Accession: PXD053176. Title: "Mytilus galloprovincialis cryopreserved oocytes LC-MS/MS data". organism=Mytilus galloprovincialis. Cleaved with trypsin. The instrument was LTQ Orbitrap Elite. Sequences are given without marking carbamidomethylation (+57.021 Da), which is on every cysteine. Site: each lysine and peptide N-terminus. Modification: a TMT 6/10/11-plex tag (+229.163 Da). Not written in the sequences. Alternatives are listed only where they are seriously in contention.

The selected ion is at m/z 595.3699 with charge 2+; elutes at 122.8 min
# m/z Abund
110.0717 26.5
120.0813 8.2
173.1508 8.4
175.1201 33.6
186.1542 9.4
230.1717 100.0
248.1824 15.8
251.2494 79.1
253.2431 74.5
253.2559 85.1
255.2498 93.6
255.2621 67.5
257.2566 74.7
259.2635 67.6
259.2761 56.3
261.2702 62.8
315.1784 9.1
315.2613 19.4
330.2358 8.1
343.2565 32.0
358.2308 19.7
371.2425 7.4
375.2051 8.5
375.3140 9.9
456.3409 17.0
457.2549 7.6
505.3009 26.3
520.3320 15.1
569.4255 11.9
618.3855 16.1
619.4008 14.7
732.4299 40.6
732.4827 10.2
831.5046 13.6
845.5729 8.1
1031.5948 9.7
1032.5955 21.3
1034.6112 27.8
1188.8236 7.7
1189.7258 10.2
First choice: QFINVLAR, 90%
Elemental formula: C52[13C]4H93N14[15N]O13
Mass error: +5.9 ppm
Backbone bonds with an ion: 6 of 7
Source protein: Sulfhydryl light chain (MGAL_10B073907, A0A8B6CVZ3)
Taxon: Mytilus galloprovincialis
Measured neutral mass: 1188.725 Da
Residues the ladder does not order: L6-A7
What each peak is: whole tag 230.1717, b4+ 732.4299, y1+ 175.1201, b2+ 505.3009, b1+ 358.2308, b3+ 618.3855, b5+ 831.5046, parent+ 1189.7258, immonium F 120.0813, a1+ 330.2358